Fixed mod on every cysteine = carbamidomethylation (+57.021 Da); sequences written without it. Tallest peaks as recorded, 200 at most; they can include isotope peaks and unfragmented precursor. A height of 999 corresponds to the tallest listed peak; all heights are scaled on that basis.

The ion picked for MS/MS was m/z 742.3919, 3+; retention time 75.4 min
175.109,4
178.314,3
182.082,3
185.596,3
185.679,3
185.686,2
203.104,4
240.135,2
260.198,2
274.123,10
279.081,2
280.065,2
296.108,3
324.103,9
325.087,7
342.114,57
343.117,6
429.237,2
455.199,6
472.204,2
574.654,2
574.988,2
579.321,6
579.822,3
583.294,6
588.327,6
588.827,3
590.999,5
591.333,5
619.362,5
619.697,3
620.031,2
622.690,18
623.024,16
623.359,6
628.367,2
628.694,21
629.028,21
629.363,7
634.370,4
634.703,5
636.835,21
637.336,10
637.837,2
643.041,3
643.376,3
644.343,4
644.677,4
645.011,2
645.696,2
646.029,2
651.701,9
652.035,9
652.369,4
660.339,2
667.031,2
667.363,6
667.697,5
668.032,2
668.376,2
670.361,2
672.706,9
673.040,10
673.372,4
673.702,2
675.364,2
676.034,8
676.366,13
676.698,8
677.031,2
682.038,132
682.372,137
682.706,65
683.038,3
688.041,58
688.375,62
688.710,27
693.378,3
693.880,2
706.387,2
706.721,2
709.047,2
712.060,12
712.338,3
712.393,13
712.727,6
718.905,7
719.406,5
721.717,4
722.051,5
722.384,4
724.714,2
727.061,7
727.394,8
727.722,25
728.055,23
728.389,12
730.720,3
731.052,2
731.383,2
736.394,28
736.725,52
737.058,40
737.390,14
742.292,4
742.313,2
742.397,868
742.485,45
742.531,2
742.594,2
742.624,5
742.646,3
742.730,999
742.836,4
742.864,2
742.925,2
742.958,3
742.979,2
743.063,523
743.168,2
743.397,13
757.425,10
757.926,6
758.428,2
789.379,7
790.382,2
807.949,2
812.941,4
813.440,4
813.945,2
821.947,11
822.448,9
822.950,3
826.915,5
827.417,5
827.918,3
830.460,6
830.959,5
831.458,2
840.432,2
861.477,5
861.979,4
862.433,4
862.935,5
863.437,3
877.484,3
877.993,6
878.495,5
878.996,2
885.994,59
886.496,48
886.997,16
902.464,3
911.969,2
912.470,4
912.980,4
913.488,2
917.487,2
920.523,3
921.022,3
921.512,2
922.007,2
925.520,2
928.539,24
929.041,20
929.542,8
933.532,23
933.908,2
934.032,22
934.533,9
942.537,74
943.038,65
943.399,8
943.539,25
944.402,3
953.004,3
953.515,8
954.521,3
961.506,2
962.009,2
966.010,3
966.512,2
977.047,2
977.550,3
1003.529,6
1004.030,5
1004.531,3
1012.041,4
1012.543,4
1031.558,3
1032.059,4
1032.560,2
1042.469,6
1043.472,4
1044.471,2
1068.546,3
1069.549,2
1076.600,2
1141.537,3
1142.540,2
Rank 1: TTTAEREIVRDIKEKLCY [99%]
Elemental formula: C95H161N27O32S
Calculated monoisotopic mass: 2224.1522 Da
Share of listed intensity explained: 38%
Backbone bonds with an ion: 13 of 17
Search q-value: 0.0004
Observed mass: 2224.154 Da
Order not fixed by the main ion series: T3-E5, V9-R10
Ion assignments: 175.109 (a2), 182.082 (y1), 203.104 (b2), 274.123 (int(LC)), 324.103 (y2-18), 342.114 (y2), 343.117 (y2 iso1), 455.199 (y3), 579.321 (b10^2), 579.822 (b10^2 iso1), 583.294 (y4), 636.835 (b11^2), 637.336 (b11^2 iso1), 637.837 (b11^2 iso2), 660.339 (b6), 693.378 (b12^2), 693.880 (b12^2 iso1), 712.338 (y5), 718.905 (y11^2), 719.406 (y11^2 iso1), 736.394 (prec-18^3), 736.725 (prec-17^3), 737.058 (prec-17^3 iso1), 737.390 (prec-17^3 iso2), 742.397 (prec^3), 757.425 (b13^2), 757.926 (b13^2 iso1), 758.428 (b13^2 iso2), 789.379 (b7), 790.382 (b7 iso1), 812.941 (b14-18^2), 813.440 (b14-18^2 iso1), 813.945 (b14-18^2 iso2), 821.947 (b14^2), 822.448 (b14^2 iso1), 822.950 (b14^2 iso2), 840.432 (y6), 861.477 (y13^2), 861.979 (y13^2 iso1), 877.484 (b15-17^2), 877.993 (b15-17^2 iso1), 878.495 (b15-17^2 iso2), 878.996 (b15-17^2 iso3), 885.994 (b15^2), 886.496 (b15^2 iso1), 886.997 (b15^2 iso2), 902.464 (b8), 917.487 (y14-17^2), 933.532 (b16-18^2), 934.032 (b16-18^2 iso1), 934.533 (b16-18^2 iso2), 942.537 (b16^2), 943.038 (b16^2 iso1), 943.539 (b16^2 iso2), 953.004 (y15-17^2), 953.515 (y7), 954.521 (y7 iso1), 1003.529 (y16-17^2), 1004.030 (y16-17^2 iso1), 1004.531 (y16-17^2 iso2), 1012.041 (y16^2), 1012.543 (y16^2 iso1), 1068.546 (y8), 1069.549 (y8 iso1)

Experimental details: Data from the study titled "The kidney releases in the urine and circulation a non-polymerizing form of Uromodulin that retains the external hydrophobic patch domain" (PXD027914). The sample was prepared from Homo sapiens. Experimental condition: method: Orbitrap Fusion Lumos, chymotrypsin digest, EThcD. The digest was prepared with chymotrypsin. The spectra were recorded with HCD fragmentation.